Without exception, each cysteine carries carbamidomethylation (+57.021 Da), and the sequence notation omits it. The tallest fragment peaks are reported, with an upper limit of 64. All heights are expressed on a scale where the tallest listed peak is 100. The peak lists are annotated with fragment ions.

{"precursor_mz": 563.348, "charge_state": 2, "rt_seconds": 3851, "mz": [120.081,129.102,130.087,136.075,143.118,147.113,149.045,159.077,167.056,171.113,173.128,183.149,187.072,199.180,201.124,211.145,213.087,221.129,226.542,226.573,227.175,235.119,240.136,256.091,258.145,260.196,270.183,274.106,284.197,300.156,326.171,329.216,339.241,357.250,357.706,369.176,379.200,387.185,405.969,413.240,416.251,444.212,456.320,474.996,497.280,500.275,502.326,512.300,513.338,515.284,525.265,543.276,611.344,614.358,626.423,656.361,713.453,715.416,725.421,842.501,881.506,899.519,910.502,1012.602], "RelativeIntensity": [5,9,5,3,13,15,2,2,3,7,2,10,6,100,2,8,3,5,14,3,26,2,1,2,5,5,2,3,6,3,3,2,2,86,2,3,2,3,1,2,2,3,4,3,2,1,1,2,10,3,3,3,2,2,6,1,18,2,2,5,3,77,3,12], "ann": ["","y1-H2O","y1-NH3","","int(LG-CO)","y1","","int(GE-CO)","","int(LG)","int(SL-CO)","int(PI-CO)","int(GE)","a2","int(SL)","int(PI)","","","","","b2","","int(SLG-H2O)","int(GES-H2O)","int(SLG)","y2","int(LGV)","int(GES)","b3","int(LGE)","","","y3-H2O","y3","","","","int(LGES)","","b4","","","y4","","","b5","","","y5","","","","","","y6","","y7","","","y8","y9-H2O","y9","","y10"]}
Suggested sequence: LLGESLGVPIK (firm)
Monoisotopic mass: 1124.6805 Da
Bonds covered: 10 of 10
Residues the ladder does not order: none

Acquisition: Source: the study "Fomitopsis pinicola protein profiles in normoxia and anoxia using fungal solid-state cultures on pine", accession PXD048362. Material from Fomitopsis pinicola was analysed. Digestion protease: trypsin. The spectra were recorded on Orbitrap Exploris 480.